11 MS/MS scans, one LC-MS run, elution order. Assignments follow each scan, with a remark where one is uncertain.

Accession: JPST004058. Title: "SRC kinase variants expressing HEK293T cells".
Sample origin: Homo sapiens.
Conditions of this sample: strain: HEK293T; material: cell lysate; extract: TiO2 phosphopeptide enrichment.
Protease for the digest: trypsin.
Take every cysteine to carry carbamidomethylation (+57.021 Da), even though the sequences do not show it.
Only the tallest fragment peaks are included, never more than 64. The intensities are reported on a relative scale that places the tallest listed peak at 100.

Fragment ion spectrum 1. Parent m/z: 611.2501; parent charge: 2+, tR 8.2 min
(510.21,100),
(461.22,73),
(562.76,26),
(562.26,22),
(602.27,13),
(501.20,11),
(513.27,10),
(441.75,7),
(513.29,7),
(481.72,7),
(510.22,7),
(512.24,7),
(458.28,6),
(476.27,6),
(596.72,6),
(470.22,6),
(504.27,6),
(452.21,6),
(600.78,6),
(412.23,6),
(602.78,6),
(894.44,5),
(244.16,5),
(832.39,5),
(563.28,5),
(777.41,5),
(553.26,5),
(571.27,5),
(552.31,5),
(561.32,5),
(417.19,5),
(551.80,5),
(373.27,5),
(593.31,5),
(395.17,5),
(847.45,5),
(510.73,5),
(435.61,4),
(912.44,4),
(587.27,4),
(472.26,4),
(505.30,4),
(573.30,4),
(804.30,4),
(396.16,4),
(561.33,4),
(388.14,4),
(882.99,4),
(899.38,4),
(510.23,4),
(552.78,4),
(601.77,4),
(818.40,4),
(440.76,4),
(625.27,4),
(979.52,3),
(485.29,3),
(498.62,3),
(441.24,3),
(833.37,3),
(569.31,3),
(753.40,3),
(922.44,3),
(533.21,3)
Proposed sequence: ISSERS(ph)GT(ph)PK
P(correct): 0.55
Next best: IS(ph)SERSGT(ph)PK - 0.10; ISS(ph)ERSGT(ph)PK - 0.10; IS(ph)SERS(ph)GTPK - 0.05; anything else - 0.20
These differ only in where the modification sits.
Measured neutral mass: 1220.486 Da
Peak assignments (first sequence): 244.16 (y2), 417.19 (b4), 573.30 (b5), 562.26 (p-H3PO4(2+)), 562.76 (p-H3PO4(2+) isotope)

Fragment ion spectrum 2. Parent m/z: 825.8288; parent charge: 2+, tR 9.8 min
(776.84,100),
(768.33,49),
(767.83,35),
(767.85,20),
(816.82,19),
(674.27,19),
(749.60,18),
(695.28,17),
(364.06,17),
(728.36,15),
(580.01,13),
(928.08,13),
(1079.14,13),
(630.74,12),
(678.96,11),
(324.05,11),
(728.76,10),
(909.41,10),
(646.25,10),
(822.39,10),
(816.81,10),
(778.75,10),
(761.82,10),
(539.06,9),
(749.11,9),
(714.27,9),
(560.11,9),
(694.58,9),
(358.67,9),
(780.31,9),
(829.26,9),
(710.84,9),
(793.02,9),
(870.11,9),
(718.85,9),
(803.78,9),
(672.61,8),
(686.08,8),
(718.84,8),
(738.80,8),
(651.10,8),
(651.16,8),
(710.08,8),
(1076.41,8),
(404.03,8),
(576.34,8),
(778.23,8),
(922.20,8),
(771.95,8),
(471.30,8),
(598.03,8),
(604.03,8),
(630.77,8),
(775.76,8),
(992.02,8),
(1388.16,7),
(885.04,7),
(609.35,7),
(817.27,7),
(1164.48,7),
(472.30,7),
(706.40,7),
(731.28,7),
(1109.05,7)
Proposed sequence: SSESPSS(ph)SPSS(ph)PARK
P(correct): 0.50
Next best: SSESPSSS(ph)PSS(ph)PARK - 0.15; SSESPSS(ph)SPS(ph)SPARK - 0.15; SSESPSSS(ph)PS(ph)SPARK - 0.05
These differ only in where the modification sits.
Measured neutral mass: 1649.643 Da
Peak assignments (first sequence): 471.30 (y4), 822.39 (y7), 909.41 (y8), 1076.41 (y9), 630.74 (y11(2+)), 674.27 (y12(2+)), 738.80 (y13(2+)), 829.26 (b8), 731.28 (b8-H3PO4), 776.84 (p-H3PO4(2+)), 816.82 (p-H2O(2+))

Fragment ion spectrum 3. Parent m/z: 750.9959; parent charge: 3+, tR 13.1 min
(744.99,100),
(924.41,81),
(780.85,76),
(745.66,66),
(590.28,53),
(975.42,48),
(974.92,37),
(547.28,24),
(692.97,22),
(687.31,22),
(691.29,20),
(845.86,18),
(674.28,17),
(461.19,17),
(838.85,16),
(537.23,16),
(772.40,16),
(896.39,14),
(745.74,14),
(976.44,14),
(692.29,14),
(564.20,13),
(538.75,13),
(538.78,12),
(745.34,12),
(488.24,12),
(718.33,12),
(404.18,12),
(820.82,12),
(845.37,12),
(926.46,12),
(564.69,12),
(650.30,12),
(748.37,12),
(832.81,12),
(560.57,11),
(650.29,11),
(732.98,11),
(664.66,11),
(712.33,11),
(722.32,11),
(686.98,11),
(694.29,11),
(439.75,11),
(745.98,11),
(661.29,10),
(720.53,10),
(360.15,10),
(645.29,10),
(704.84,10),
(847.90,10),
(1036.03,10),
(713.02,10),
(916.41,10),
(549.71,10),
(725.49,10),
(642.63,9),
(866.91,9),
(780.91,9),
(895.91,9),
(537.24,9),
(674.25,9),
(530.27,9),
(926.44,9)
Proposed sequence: SSQTGTEPGAAHTSS(ph)PQPSTSR
P(correct): 0.65
Next best: SSQTGTEPGAAHTS(ph)SPQPSTSR - 0.20; SSQTGTEPGAAHT(ph)SSPQPSTSR - 0.05
These differ only in where the modification sits.
Measured neutral mass: 2249.966 Da
Peak assignments (first sequence): 547.28 (y5), 772.40 (y7), 780.85 (y15(2+)), 924.41 (y18(2+)), 974.92 (y19(2+)), 650.29 (y19(3+)), 692.97 (y20(3+)), 404.18 (b4), 461.19 (b5), 691.29 (b7), 845.37 (b9), 916.41 (b10), 674.25 (b7-NH3), 895.91 (b19-H3PO4(2+)), 718.33 (p-H3PO4(3+)), 744.99 (p-H2O(3+)), 975.42 (y19(2+) isotope)

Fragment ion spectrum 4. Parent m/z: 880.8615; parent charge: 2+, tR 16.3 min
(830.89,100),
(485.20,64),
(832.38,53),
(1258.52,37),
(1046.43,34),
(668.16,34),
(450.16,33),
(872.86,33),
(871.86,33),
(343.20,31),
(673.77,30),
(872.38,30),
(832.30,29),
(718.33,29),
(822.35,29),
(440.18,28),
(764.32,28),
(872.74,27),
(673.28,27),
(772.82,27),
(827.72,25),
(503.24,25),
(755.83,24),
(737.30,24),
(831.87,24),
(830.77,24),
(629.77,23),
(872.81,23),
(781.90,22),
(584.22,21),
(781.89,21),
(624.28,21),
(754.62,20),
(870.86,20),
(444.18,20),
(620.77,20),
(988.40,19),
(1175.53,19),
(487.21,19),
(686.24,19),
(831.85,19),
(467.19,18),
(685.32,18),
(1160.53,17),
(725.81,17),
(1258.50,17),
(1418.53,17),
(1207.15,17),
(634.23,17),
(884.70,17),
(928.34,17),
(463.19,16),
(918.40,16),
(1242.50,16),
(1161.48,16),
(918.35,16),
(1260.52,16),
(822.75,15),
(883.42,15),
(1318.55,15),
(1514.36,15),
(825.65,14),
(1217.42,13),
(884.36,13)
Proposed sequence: SEAAGSPDQGSTYS(ph)PAR
P(correct): 0.75
Next best: SEAAGSPDQGST(ph)YSPAR - 0.10; anything else - 0.15
These differ only in where the modification sits.
Measured neutral mass: 1759.708 Da
Peak assignments (first sequence): 343.20 (y3), 673.28 (y5), 1046.43 (y9), 1258.50 (y11), 629.77 (y11(2+)), 737.30 (y14(2+)), 772.82 (y15(2+)), 1418.53 (b14), 1160.53 (y11-H3PO4), 624.28 (y12-H3PO4(2+)), 764.32 (y15-NH3(2+)), 485.20 (b6-H2O), 831.87 (p-H3PO4(2+)), 871.86 (p-H2O(2+))

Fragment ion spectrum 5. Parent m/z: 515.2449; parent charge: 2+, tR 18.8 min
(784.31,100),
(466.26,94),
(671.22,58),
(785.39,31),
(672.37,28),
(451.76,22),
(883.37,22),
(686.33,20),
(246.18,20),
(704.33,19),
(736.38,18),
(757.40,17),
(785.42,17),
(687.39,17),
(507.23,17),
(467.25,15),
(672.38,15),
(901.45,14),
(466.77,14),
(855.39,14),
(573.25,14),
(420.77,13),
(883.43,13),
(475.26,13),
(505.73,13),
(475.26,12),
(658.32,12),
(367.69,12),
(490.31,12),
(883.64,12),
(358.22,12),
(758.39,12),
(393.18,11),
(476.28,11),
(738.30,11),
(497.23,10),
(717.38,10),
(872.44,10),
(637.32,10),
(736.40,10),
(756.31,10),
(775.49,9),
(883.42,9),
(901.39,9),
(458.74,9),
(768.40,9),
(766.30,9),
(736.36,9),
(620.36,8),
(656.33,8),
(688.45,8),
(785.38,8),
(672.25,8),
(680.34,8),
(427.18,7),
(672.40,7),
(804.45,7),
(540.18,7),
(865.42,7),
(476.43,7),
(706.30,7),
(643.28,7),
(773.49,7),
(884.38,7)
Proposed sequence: RS(ph)SEMLVK
P(correct): 0.55
Next best: RSS(ph)EMLVK - 0.35
These differ only in where the modification sits.
Measured neutral mass: 1028.475 Da
Peak assignments (first sequence): 246.18 (y2), 490.31 (y4), 540.18 (b4), 671.22 (b5), 784.31 (b6), 883.37 (b7), 573.25 (b5-H3PO4), 686.33 (b6-H3PO4), 766.30 (b6-H2O), 785.39 (b7-H3PO4), 756.31 (a6), 466.26 (p-H3PO4(2+))

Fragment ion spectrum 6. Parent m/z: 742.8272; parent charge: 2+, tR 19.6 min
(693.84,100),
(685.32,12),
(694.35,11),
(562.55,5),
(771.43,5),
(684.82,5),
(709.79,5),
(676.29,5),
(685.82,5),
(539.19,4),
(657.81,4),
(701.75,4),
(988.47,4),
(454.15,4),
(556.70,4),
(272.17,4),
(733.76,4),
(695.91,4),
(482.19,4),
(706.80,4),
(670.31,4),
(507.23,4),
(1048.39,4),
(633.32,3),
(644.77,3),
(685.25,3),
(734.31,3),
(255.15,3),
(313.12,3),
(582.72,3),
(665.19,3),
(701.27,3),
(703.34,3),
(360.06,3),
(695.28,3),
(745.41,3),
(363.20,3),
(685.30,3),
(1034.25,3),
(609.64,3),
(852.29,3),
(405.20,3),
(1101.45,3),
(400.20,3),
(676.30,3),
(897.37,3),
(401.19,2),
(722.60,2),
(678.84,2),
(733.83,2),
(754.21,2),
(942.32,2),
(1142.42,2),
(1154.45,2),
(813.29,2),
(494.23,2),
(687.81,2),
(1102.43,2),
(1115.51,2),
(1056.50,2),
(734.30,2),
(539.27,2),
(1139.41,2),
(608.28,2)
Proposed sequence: RSSS(ph)EDAESLAPR
P(correct): 0.65
Next best: RSS(ph)SEDAESLAPR - 0.20; RS(ph)SSEDAESLAPR - 0.10
These differ only in where the modification sits.
Measured neutral mass: 1483.640 Da
Peak assignments (first sequence): 1154.45 (y10), 813.29 (b7), 942.32 (b8), 1142.42 (b10), 255.15 (y2-NH3), 363.20 (y7-H2O(2+)), 1056.50 (y10-H3PO4), 400.20 (b4-H3PO4), 1115.51 (b11-H3PO4), 693.84 (p-H3PO4(2+)), 733.83 (p-H2O(2+)), 734.31 (p-NH3(2+))

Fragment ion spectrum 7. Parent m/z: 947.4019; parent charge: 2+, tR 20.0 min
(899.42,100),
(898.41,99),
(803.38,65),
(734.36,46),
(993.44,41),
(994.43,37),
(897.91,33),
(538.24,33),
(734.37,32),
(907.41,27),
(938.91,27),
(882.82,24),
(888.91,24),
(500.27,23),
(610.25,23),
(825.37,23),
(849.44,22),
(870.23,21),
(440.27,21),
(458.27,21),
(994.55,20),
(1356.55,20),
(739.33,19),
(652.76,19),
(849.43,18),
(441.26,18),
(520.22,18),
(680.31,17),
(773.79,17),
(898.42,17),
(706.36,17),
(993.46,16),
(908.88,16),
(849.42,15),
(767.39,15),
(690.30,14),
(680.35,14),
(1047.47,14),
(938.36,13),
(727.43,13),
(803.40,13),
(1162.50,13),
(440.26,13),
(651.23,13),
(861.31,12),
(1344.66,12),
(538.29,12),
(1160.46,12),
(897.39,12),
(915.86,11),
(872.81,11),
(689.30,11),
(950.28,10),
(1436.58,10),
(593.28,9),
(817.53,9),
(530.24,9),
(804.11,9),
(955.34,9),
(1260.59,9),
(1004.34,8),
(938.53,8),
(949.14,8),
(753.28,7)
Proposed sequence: S(ph)RLTPVS(ph)PESSSTEEK
P(correct): 0.70
Next best: SRLT(ph)PVS(ph)PESSSTEEK - 0.20
These differ only in where the modification sits.
Measured neutral mass: 1892.789 Da
Peak assignments (first sequence): 593.28 (y5), 680.31 (y6), 993.44 (y9), 1356.55 (y12), 538.24 (b4), 734.36 (b6), 440.26 (b4-H3PO4), 803.38 (b7-H3PO4), 706.36 (a6), 898.41 (p-H3PO4(2+))

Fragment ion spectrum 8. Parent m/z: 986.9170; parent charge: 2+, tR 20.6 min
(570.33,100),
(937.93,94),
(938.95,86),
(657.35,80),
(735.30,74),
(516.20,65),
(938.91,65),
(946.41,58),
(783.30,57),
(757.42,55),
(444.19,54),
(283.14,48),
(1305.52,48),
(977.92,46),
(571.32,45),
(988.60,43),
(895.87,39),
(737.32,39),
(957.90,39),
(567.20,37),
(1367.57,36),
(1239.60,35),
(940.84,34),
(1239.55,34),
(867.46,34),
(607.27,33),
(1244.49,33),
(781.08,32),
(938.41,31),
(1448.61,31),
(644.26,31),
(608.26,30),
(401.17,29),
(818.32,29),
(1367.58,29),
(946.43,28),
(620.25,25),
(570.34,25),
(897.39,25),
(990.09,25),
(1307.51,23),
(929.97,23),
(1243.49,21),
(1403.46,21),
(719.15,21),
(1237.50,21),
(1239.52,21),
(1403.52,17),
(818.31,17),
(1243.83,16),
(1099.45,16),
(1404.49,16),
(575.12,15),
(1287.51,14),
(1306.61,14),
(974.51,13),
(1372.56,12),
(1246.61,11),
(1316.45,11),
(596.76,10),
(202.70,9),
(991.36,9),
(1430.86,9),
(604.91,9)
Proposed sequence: AQENYEGSEEVS(ph)PPQTK
P(correct): 0.70
Next best: AQENYEGS(ph)EEVSPPQTK - 0.20; anything else - 0.10
These differ only in where the modification sits.
Measured neutral mass: 1971.819 Da
Peak assignments (first sequence): 570.33 (y5), 737.32 (y6), 1367.57 (y12), 735.30 (b6), 1403.52 (b12), 867.46 (y8-H3PO4), 991.36 (b9-NH3), 1305.52 (b12-H3PO4), 937.93 (p-H3PO4(2+)), 977.92 (p-H2O(2+))

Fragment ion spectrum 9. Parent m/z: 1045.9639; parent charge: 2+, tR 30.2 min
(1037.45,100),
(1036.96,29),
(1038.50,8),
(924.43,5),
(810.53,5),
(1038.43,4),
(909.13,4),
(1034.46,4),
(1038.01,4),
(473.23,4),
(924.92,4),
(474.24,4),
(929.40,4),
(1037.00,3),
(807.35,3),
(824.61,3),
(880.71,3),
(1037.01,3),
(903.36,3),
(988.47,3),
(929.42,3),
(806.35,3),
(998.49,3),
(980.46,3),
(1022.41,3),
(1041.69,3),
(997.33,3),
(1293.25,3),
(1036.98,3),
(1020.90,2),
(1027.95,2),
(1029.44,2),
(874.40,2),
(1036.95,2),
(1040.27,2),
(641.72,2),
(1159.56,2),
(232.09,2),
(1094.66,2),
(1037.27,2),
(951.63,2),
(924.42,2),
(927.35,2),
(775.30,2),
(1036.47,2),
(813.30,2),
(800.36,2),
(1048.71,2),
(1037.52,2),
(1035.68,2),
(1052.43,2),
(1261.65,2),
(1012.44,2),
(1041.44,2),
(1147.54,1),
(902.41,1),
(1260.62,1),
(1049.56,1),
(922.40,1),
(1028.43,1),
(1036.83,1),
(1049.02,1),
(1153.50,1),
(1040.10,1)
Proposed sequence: QDTKY(ph)DLILDEQAEDSK
P(correct): 0.99
Next best: none close
Mass error: +1.9 ppm; Bond coverage: 8 of 16; Measured neutral mass: 2089.913 Da
Peak assignments: 806.35 (y7), 1034.46 (y9), 1147.54 (y10), 1260.62 (y11), 924.42 (y15(2+)), 473.23 (b4), 807.35 (b13(2+)), 929.40 (b15(2+)), 903.36 (y8-H2O), 813.30 (b6-H2O), 927.35 (b7-NH3), 1153.50 (b9-NH3), 1036.96 (p-H2O(2+)), 1037.45 (p-NH3(2+)), 924.92 (y15(2+) isotope)

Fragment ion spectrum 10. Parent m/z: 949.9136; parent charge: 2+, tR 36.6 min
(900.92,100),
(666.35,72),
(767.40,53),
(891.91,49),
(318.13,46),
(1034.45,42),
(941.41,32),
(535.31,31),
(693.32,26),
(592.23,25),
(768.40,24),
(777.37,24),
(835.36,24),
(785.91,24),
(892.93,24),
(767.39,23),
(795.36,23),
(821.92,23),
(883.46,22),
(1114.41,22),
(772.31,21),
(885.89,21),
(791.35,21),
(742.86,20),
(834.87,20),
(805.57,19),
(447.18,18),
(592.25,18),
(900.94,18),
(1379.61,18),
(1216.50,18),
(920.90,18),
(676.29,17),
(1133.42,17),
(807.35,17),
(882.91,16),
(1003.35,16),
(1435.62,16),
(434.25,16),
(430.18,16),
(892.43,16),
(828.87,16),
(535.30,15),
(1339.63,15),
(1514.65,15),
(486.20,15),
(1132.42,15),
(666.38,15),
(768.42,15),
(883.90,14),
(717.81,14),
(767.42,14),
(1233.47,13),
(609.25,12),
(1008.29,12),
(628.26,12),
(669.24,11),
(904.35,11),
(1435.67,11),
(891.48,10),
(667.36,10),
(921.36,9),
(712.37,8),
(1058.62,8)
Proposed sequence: ETSFGSS(ph)ENITMTSLSK
P(correct): 0.55
Next best: ETSFGS(ph)SENITMTSLSK - 0.45
These differ only in where the modification sits.
Measured neutral mass: 1897.813 Da
Peak assignments (first sequence): 535.31 (y5), 666.35 (y6), 767.40 (y7), 717.81 (y13(2+)), 791.35 (y14(2+)), 834.87 (y15(2+)), 318.13 (b3), 609.25 (b6), 1132.42 (b10), 1233.47 (b11), 447.18 (b4-H2O), 921.36 (b9-H3PO4), 1034.45 (b10-H3PO4), 1114.41 (b10-H2O), 900.92 (p-H3PO4(2+)), 941.41 (p-NH3(2+)), 1133.42 (b10 isotope)

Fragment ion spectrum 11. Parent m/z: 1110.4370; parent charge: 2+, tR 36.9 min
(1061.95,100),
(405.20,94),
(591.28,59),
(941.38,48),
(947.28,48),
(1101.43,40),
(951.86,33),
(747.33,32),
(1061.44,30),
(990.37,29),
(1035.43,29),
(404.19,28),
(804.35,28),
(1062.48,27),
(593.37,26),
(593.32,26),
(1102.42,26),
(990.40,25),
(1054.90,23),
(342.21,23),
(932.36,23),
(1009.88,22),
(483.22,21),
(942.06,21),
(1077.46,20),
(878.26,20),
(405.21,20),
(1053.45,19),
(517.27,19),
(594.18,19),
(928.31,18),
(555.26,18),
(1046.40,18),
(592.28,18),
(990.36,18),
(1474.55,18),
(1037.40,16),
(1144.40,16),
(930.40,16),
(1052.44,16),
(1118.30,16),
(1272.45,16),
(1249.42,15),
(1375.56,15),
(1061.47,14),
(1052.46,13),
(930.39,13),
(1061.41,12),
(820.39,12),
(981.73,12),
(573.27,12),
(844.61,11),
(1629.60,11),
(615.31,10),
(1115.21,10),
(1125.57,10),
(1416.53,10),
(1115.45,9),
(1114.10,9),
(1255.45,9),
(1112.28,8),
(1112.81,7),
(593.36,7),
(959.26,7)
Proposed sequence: IQQFDDGGS(ph)DEEDIWEEK
P(correct): 0.90
Next best: none close
Mass error: +0.7 ppm; Bond coverage: 7 of 17; Measured neutral mass: 2218.859 Da
Peak assignments: 405.20 (y3), 591.28 (y4), 1077.46 (y8), 1416.53 (y11), 517.27 (b4), 747.33 (b6), 804.35 (b7), 1272.45 (b11), 1629.60 (b14), 573.27 (y4-H2O), 930.40 (y7-H2O), 1375.56 (y12-H3PO4), 930.39 (b9-H3PO4), 342.21 (a3), 1061.44 (p-H3PO4(2+)), 1101.43 (p-H2O(2+)), 404.19 (int QQF)